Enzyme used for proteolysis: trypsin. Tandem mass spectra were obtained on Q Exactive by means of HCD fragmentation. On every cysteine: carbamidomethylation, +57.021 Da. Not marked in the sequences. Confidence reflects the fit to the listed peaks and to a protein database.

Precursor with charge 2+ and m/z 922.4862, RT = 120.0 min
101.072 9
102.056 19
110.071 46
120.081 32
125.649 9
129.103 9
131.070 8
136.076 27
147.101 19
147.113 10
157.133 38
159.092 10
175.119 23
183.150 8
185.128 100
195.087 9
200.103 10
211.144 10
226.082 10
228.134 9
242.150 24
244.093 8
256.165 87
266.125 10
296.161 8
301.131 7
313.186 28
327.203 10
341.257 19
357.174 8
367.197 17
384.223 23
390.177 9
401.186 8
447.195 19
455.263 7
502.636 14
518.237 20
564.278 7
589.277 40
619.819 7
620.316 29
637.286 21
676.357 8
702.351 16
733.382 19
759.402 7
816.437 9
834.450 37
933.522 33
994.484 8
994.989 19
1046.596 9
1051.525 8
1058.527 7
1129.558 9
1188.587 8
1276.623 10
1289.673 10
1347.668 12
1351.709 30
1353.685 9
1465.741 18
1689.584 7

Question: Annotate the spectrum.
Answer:
y3 +HYA: 390.177
y4 +G: 447.195
y5 +A: 518.237
y6 +A: 589.277
y7 +I: 702.351
y10 +DQL: 1058.527
y11 +A: 1129.558
y12 +F: 1276.623
y13 +A: 1347.668
b2 +IA: 185.128
b3 +A: 256.165
a2: 157.133
GH internal: 195.087
QA internal: 200.103
LQ internal: 242.150
DQ internal: 244.093
AGH internal: 266.125
HY internal: 301.131
ALQ internal: 313.186
DQL internal: 357.174
AALQ internal: 384.223
Q immonium: 101.072
H immonium: 110.071
F immonium: 120.081
Y immonium: 136.076

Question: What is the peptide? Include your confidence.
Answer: IAALQAFADQLIAAGHYA - very high, 98%

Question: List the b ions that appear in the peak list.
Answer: b2 and b3.

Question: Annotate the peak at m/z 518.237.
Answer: m/z: 518.237 | Ion: y5 | Description: the last 5 residues (AGHYA), charge 1+

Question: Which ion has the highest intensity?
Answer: m/z 185.128 corresponds to b2, i.e. the first 2 residues (IA), charge 1+.

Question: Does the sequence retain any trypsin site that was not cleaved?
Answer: No site was missed.